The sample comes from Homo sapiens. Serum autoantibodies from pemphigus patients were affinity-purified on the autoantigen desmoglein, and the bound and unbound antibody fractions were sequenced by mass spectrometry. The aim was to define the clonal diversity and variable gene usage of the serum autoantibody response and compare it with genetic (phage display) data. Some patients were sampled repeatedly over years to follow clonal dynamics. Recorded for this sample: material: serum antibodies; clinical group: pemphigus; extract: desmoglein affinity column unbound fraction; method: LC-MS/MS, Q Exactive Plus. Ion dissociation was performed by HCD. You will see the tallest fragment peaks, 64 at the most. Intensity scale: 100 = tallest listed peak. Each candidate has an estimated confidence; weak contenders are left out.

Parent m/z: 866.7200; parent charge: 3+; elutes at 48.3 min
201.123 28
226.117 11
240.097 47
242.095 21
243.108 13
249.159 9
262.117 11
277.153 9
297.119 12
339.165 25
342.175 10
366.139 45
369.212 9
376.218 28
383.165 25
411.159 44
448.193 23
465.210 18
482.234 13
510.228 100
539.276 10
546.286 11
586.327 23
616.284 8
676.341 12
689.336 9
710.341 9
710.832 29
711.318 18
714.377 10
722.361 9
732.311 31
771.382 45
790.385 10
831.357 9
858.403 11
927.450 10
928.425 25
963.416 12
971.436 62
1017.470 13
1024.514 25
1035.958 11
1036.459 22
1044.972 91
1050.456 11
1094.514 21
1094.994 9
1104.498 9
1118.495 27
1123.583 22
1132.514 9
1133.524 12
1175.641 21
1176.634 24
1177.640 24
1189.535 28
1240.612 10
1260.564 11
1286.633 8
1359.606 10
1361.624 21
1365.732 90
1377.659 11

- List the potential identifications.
  (pyro)-QQGNVFSC(cam)SVMHEALHNHYTQK
Est. probability: 90%

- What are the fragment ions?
  240.097 -> b2 | 297.119 -> b3 | 376.218 -> y3 | 383.165 -> a4 | 411.159 -> b4 | 482.234 -> a5 | 510.228 -> b5 | 539.276 -> y4 | 676.341 -> y5 | 689.336 -> y11++ | 790.385 -> y6 | 927.450 -> y7 | 971.436 -> y16++ | 1035.958 -> y17-H2O++ | 1036.459 -> y17-NH3++ | 1044.972 -> y17++ | 1094.514 -> y18++ | 1240.612 -> y10 | 1377.659 -> y11